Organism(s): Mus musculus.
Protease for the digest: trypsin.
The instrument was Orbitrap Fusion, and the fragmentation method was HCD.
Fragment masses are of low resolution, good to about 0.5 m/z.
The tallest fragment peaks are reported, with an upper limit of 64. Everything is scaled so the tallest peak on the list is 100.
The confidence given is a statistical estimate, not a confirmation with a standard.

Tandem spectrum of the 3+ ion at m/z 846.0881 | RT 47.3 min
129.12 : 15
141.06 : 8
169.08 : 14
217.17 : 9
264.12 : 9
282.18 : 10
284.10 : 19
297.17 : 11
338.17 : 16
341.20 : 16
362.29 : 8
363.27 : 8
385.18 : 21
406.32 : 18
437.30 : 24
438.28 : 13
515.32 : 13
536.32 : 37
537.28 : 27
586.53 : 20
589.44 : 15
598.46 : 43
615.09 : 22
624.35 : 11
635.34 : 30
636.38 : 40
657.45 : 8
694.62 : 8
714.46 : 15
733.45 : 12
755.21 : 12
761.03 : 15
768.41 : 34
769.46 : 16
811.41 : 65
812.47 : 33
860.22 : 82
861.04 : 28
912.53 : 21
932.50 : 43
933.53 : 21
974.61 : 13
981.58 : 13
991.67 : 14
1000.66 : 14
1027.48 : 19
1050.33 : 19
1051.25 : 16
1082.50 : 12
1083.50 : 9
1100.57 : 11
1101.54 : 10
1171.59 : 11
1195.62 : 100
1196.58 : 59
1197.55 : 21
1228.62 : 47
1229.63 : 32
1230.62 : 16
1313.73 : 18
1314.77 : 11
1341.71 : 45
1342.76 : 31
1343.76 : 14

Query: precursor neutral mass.
2535.242 Da. Working: subtract the proton mass 1.00728 from the m/z, then multiply by 3.

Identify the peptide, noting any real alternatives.
RVSMLSEEPAAGLPADTPGPAANER (confident)

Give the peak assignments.
714.46 y7
811.41 y8
406.32 y8++
912.53 y9
1027.48 y10
1195.62 y12
598.46 y12++
932.50 b8
515.32 b9++
1100.57 b10
1171.59 b11
586.53 b11++
1228.62 b12
615.09 b12++
1341.71 b13
589.44 y12-H2O++
1082.50 b10-H2O
129.12 a1
812.47 y8 13C
933.53 b8 13C
1083.50 b10-H2O 13C
1196.58 y12 13C
1229.63 b12 13C
1342.76 b13 13C

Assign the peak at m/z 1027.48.
m/z 1027.48 is assigned as y10, that is, the last 10 residues (DTPGPAANER), charge 1+.

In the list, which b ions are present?
b8, b9, b10, b11, b12 and b13.

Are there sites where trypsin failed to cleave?
The count is 1, after R1.